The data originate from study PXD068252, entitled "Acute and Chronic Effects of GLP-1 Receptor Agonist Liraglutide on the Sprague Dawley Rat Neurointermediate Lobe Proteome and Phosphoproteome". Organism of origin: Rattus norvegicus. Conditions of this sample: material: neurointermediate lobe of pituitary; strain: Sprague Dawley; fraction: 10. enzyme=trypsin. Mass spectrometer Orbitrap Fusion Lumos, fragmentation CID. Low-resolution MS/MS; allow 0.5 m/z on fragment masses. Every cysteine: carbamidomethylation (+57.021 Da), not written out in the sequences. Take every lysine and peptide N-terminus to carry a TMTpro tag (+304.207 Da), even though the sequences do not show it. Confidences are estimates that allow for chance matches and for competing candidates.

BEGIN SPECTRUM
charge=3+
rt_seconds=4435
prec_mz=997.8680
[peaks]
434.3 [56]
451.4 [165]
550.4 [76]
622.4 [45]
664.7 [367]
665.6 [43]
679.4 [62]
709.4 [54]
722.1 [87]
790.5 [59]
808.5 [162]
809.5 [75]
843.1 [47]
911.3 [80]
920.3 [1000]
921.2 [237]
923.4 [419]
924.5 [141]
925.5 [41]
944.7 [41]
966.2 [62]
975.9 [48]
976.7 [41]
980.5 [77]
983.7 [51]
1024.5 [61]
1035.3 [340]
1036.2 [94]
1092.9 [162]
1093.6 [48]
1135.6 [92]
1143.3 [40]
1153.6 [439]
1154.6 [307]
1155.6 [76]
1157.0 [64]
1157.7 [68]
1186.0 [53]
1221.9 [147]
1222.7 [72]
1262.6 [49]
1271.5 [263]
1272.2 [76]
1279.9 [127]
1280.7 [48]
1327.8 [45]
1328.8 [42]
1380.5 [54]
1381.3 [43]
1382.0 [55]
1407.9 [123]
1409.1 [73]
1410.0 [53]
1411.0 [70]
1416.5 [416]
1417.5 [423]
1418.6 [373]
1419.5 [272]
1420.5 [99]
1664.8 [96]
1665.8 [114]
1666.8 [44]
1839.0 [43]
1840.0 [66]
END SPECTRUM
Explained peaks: 434.3 -> b1, 451.4 -> y1, 550.4 -> y2, 622.4 -> b3, 664.7 -> y6++, 679.4 -> y3, 709.4 -> b4, 722.1 -> y7++, 808.5 -> y4 or b5, 843.1 -> y9++, 920.3 -> y11++, 923.4 -> b6, 924.5 -> b6 13C, 1024.5 -> b7, 1035.3 -> y13++, 1092.9 -> y14++ or b15++, 1135.6 -> b8-H2O, 1153.6 -> b8, 1154.6 -> b8 13C, 1221.9 -> b17++, 1271.5 -> b18++ or y18-NH3++, 1279.9 -> y18++, 1327.8 -> y6, 1328.8 -> y6 13C, 1664.8 -> b13, 1665.8 -> b13 13C, 1839.0 -> y11
Shortlist:
  ETSSVDTEPGLEDSKEEVK [near certain]
Formula: C109[13C]21H214N24[15N]6O48
Calculated mass: 2990.5753 Da
Bond coverage: 12 of 18
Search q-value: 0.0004
Neutral mass: 2990.582 Da
Order taken from the database: T2-S3, V5-D6, P9-G10, L11-E12, S14-E16